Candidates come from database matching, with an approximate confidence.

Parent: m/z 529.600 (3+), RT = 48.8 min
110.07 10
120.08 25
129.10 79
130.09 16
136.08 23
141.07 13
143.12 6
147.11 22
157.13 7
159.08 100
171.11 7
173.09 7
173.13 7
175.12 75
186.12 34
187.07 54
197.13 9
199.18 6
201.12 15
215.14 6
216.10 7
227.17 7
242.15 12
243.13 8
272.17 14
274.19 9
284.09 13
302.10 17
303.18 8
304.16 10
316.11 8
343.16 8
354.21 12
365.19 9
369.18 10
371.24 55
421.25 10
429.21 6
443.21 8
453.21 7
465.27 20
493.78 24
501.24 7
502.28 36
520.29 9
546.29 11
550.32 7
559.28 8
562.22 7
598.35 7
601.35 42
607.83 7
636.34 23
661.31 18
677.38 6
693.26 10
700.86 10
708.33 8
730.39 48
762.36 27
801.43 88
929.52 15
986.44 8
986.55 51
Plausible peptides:
- DAEGDIGKAEVMPVR - confident, 99%
Backbone bonds with an ion: 13 of 14
Protein match: Very large A-kinase anchor protein (CRYBG3, Q68DQ2)
Location: 1721-1735
Protein's organism: Homo sapiens
Measured neutral mass: 1585.778 Da
Peaks accounted for:
mz,ion
143.12,int. IG-CO
159.08,a2
171.11,int. IG
175.12,y1
186.12,y3²⁺
187.07,b2
197.13,int. PV
243.13,y4-NH3²⁺
274.19,y2
284.09,int. EGD-H2O
302.10,int. EGD
316.11,b3
343.16,int. GDIG
354.21,y3-NH3
371.24,y3
465.27,y8²⁺
493.78,y9²⁺
502.28,y4
550.32,y10²⁺
601.35,y5
607.83,y11²⁺
636.34,y12²⁺
700.86,y13²⁺
730.39,y6
801.43,y7
929.52,y8
986.44,b10
986.55,y9

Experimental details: Sample from Homo sapiens. Sample conditions: clinical group: histologically normal; time: adult; material: ovary; extract: SDS-PAGE gel protein fractionation; method: gel fractionation, LTQ Orbitrap Elite; fraction: 05. Proteolysis: trypsin. Peptides were fragmented with HCD.